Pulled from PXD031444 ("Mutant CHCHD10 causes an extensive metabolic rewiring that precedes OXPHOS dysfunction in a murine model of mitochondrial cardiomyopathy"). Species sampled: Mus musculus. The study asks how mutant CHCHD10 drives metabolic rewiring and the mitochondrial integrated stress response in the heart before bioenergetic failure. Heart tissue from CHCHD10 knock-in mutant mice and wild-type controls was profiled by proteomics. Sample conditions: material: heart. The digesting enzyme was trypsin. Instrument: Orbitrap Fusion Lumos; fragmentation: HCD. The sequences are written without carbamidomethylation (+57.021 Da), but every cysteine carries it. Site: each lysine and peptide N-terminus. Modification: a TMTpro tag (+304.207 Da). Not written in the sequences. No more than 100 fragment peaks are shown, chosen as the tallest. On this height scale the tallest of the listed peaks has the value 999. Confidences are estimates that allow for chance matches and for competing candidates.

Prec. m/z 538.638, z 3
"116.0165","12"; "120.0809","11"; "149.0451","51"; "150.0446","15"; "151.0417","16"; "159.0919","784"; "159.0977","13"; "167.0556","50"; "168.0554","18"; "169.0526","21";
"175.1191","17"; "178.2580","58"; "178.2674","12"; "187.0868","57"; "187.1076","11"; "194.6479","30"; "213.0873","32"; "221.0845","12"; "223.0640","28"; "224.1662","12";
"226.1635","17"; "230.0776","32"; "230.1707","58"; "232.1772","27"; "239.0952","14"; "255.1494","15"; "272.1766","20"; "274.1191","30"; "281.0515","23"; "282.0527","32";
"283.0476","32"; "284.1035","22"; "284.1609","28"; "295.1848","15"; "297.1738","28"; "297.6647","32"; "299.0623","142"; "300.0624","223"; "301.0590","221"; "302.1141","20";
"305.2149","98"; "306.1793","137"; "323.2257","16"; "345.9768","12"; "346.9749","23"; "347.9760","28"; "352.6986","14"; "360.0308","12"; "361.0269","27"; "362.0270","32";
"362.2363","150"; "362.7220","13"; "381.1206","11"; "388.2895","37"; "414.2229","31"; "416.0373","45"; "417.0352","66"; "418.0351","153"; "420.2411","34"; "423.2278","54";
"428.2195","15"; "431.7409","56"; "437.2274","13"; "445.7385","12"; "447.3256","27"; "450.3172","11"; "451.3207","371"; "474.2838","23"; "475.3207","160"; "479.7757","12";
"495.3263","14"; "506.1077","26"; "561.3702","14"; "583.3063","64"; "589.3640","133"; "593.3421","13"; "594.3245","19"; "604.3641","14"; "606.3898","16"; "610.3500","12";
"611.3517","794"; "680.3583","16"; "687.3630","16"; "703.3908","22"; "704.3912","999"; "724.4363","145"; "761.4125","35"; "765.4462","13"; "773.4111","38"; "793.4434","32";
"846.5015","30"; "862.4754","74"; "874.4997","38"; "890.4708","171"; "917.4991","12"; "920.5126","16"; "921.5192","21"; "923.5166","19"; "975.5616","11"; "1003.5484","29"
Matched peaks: 451.3207 [y1 +K]; 226.1635 [y1²⁺]; 611.3517 [y2 +C]; 306.1793 [y2²⁺]; 724.4363 [y3 +L]; 362.7220 [y3²⁺]; 362.2363 [b1 +G]; 475.3207 [b2 +I]; 589.3640 [b3 +N]; 704.3912 [b4 +D]; 890.4708 [b5 +W]; 1003.5484 [b6 +L]; 593.3421 [y2-H2O]; 594.3245 [y2-NH3]; 297.6647 [y2-NH3²⁺]; 687.3630 [b4-NH3]; 447.3256 [a2]; 561.3702 [a3]; 862.4754 [a5]; 975.5616 [a6]; 230.0776 [internal-ND]; 274.1191 [internal-DW-CO]; 302.1141 [internal-DW]; 159.0919 [immonium W]; 305.2149 [tag ion]
Peptide call: GINDWLCK (confidence 0.99)
PTMs: only the fixed ones | Share of listed intensity explained: 63% | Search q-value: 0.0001 | Protein match: Protein-cysteine N-palmitoyltransferase HHAT-like protein (Hhatl, Q9D1G3) | Organism: Mus musculus | Order taken from the database: none